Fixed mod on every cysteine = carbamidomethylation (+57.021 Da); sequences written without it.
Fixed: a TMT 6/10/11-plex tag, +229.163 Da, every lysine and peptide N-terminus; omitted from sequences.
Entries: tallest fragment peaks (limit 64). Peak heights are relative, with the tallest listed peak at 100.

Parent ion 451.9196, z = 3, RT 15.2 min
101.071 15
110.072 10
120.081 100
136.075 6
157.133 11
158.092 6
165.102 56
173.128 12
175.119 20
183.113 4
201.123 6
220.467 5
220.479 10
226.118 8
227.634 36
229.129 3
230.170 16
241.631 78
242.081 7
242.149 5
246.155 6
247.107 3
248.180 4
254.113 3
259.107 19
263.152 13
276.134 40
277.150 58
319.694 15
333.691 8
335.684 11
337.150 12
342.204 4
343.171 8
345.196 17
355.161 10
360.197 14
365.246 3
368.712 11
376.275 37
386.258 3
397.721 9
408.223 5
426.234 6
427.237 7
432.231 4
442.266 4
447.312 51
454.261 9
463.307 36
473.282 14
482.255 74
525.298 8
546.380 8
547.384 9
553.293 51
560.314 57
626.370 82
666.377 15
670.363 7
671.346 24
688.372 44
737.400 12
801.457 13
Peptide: DHALQSLNAR - 0.99
Calculated monoisotopic mass: 1352.7364 Da; Error: +0.5 ppm; Intensity explained: 50%; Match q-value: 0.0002; Measured neutral mass: 1352.737 Da; Order taken from the database: none
Explained peaks:
101.071 15 imm(Q)
110.072 10 imm(H)
120.081 100 ?
136.075 6 ?
157.133 11 ?
158.092 6 y1-NH3
165.102 56 ?
173.128 12 internal-SL-CO
175.119 20 y1
183.113 4 internal-SL-H2O
201.123 6 internal-SL
220.467 5 ?
220.479 10 ?
226.118 8 ?
227.634 36 ?
229.129 3 y2-NH3
230.170 16 intact tag
241.631 78 b2++
242.081 7 ?
242.149 5 internal-LQ
246.155 6 y2
247.107 3 ?
248.180 4 ?
254.113 3 ?
259.107 19 ?
263.152 13 ?
276.134 40 ?
277.150 58 b3++
319.694 15 ?
333.691 8 b4++
335.684 11 y6-H2O++
337.150 12 ?
342.204 4 ?
343.171 8 y3-NH3
345.196 17 b1
355.161 10 ?
360.197 14 y3
365.246 3 ?
368.712 11 ?
376.275 37 ?
386.258 3 ?
397.721 9 b5++
408.223 5 ?
426.234 6 ?
427.237 7 ?
432.231 4 b6-H2O++
442.266 4 internal-LQSL
447.312 51 ?
454.261 9 a2
463.307 36 ?
473.282 14 y4
482.255 74 b2
525.298 8 a3
546.380 8 ?
547.384 9 ?
553.293 51 b3
560.314 57 y5
626.370 82 ?
666.377 15 b4
670.363 7 y6-H2O
671.346 24 y6-NH3
688.372 44 y6
737.400 12 ?
801.457 13 y7

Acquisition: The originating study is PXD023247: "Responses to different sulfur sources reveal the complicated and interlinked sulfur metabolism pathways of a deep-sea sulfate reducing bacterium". This one is from Oceanidesulfovibrio marinus. Recorded for this sample: run type: fraction series; strain: CS1; material: cells. Digestion: trypsin. Acquired on Q Exactive Plus with HCD.